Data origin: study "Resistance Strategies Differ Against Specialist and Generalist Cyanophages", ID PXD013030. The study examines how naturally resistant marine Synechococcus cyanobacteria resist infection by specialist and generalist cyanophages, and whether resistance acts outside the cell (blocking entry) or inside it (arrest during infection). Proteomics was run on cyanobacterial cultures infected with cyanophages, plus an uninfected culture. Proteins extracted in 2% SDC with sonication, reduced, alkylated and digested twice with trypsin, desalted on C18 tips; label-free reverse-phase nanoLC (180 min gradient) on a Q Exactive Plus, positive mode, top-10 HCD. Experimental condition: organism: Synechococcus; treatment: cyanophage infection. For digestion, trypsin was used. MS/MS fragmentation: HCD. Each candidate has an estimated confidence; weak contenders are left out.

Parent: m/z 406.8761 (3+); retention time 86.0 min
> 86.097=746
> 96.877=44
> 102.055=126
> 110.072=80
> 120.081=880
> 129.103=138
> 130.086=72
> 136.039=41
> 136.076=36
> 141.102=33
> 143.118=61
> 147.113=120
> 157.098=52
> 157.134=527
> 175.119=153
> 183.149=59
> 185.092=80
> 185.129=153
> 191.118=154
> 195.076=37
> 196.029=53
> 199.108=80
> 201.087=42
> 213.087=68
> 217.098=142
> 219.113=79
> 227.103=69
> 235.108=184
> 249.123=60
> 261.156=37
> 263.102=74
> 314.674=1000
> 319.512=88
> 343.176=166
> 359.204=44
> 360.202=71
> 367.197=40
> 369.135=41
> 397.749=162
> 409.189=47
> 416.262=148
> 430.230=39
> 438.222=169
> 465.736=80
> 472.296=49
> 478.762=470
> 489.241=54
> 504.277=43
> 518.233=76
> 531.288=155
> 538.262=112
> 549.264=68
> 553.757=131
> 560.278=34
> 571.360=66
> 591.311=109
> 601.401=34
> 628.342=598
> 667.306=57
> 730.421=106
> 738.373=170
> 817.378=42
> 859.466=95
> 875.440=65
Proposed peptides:
  FDPEAIRNEK - 0.90
Modified residues: none
Calculated monoisotopic mass: 1217.6041 Da
Explained intensity: 34%
Backbone bonds with an ion: 4 of 9
Neutral mass: 1217.606 Da
Order not fixed by the main ion series: F1-D2, A5-E9
Matched peaks:
ion	m/z
y1 +K	147.113
y6	730.421
y7 +E	859.466
y8^2 +P	478.762
y8^3	319.512
b2 +FD	263.102
y1-H2O	129.103
y1-NH3	130.086
a2	235.108
Imm-L/I	86.097
Imm-E	102.055
Imm-F	120.081